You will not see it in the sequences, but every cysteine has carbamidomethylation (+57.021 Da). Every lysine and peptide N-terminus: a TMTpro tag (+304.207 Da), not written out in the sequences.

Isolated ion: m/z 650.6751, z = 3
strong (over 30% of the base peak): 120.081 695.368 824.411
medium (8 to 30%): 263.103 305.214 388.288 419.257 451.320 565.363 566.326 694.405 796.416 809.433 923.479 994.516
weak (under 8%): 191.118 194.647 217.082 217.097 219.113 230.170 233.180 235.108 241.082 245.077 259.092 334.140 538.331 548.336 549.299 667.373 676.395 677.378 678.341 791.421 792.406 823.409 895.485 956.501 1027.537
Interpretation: NFEEVAFDENK
P(correct): 0.99
Modifications: only the fixed ones; Formula: C75[13C]14H134N16[15N]4O28; Bond coverage: 10 of 10; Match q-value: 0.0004; Protein: Protein disulfide-isomerase (P4HB, A0A9F2R4S6); Order not shown by the fragments: none
Fragment ions: imm F at 120.081; int. AF-CO at 191.118; int. DE-CO at 217.082; int. AF at 219.113; int. FD-CO at 235.108; int. EE-H2O at 241.082; int. DE at 245.077; int. EE at 259.092; int. FD at 263.103; tag ion at 305.214; int. AFD at 334.140; b1 at 419.257; y1 at 451.320; a2 at 538.331; y2-NH3 at 548.336; b2-NH3 at 549.299; y2 at 565.363; b2 at 566.326; a3 at 667.373; y3-H2O at 676.395; y3-NH3 at 677.378; b3-NH3 at 678.341; y3 at 694.405; b3 at 695.368; y4-H2O at 791.421; y4-NH3 at 792.406; a4 at 796.416; y4 at 809.433; b4 at 824.411; a5 at 895.485; b5 at 923.479; y5 at 956.501; b6 at 994.516; y6 at 1027.537

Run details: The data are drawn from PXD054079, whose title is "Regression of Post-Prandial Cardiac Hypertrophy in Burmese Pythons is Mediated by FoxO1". The sample was taken from Python bivittatus. Sample conditions: material: heart ventricle tissue; mixed: pooled feeding timepoints (TMT multiplex). The peptides come from proteins digested with trypsin. These spectra were measured on Q Exactive HF-X. The peak lists were processed by MaxQuant, which moves fragments of known charge to their 1+ m/z.